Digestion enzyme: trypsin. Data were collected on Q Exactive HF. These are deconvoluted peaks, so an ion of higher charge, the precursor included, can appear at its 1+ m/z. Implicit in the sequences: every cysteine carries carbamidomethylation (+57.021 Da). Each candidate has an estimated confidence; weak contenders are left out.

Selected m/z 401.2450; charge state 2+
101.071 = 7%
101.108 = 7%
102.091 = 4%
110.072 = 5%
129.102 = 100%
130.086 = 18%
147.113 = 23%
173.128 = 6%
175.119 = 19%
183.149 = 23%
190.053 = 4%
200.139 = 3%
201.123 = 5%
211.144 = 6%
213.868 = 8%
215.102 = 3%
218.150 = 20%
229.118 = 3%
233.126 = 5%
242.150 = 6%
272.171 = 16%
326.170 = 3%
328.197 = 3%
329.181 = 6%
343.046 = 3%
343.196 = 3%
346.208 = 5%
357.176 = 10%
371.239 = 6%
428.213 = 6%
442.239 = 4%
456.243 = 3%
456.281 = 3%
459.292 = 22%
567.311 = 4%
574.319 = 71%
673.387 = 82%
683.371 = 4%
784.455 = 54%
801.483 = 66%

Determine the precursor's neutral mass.
The neutral mass is 800.475 Da, from (m/z − 1.00728) × 2.

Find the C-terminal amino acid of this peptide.
K, lysine.

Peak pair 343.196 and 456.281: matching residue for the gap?
Difference 113.085, in line with leucine or isoleucine (L/I) (residue mass 113.084).

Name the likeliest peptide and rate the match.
{"KVDLQAK": 0.99}

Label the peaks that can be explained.
101.071,immonium Q
101.108,a1
129.102,y1-H2O
130.086,y1-NH3
147.113,y1
200.139,y2-H2O
201.123,y2-NH3
211.144,b2-NH3
215.102,internal-VD
218.150,y2
229.118,internal-DL
242.150,internal-LQ
326.170,b3-NH3
328.197,y3-H2O
329.181,y3-NH3
343.196,b3
346.208,y3
357.176,internal-DLQ
428.213,internal-DLQA
456.243,internal-VDLQ
456.281,b4
459.292,y4
567.311,b5-NH3
574.319,y5
673.387,y6
801.483,prec